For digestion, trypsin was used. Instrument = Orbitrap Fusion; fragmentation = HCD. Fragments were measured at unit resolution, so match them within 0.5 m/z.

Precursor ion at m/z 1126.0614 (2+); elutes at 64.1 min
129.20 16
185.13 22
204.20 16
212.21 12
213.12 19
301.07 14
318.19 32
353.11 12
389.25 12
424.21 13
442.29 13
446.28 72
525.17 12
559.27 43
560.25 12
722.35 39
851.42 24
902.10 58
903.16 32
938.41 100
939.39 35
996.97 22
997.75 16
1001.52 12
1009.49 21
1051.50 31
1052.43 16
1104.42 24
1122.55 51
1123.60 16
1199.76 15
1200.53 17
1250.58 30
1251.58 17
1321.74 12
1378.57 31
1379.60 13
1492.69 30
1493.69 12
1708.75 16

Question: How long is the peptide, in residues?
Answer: Residues: 23.

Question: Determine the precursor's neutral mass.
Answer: First m/z − 1.00728, then × 2: 2250.108 Da.

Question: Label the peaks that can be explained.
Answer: 204.20 is y2; 318.19 is y3; 389.25 is y4; 446.28 is y5; 559.27 is y6; 722.35 is y7; 851.42 is y8; 938.41 is y9; 1051.50 is y10; 1122.55 is y11; 1250.58 is y12; 1321.74 is y13; 1378.57 is y14; 1492.69 is y15; 1708.75 is y17; 213.12 is b2; 442.29 is b5; 1001.52 is b11; 1200.53 is b13; 129.20 is y1-H2O; 301.07 is y3-NH3; 353.11 is b4-H2O; 424.21 is b5-H2O; 525.17 is b6-H2O; 185.13 is a2; 560.25 is y6 iso1; 939.39 is y9 iso1; 1052.43 is y10 iso1; 1123.60 is y11 iso1; 1251.58 is y12 iso1; 1379.60 is y14 iso1; 1493.69 is y15 iso1

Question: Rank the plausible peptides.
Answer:
#1 VIGTATSENGAQAISEYLGANGK: almost certain